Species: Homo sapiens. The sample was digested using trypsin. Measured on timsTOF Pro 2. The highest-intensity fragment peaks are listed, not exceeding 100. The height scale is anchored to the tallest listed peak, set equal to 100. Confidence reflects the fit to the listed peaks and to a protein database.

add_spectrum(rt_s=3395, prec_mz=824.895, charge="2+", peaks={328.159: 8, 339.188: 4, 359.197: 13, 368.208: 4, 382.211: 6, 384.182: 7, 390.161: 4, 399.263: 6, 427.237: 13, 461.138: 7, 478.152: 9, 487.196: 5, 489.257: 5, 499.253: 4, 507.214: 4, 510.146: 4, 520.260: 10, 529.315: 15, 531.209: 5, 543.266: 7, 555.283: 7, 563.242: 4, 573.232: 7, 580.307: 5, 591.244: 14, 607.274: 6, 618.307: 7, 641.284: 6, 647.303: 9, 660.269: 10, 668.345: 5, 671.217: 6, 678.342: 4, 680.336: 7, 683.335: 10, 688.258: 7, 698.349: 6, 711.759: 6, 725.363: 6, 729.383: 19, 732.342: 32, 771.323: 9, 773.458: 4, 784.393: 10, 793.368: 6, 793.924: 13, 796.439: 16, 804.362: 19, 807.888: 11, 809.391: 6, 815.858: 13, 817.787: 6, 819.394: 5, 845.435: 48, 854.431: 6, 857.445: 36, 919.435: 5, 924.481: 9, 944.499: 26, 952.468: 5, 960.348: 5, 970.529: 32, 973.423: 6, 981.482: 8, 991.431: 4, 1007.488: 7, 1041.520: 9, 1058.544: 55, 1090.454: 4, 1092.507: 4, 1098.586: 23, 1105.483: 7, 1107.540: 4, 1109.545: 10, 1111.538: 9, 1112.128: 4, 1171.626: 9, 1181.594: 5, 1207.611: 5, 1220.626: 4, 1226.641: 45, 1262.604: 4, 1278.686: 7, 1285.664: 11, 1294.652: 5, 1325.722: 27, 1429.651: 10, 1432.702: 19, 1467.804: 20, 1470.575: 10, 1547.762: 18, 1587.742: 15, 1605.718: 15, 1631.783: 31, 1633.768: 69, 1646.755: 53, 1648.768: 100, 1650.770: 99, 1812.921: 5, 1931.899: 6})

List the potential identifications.
TDM(ox)NLNVINEGGIDK (confidence 0.99)

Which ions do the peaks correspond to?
{"y5+": 489.257, "y6+": 618.307, "y7+": 732.342, "y8+": 845.435, "y9+": 944.499, "y10+": 1058.544, "y11+": 1171.626, "y12+": 1285.664, "y13+": 1432.702, "y14+": 1547.762, "b4+": 478.152, "b5+": 591.244, "b7+": 804.362, "y10-NH3+": 1041.520, "b4-NH3+": 461.138, "b5-H2O+": 573.232, "b6-CH4SO+": 641.284, "b6-NH3+": 688.258, "precursor+": 1648.768}

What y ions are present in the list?
y5, y6, y7, y8, y9, y10, y11, y12, y13 and y14.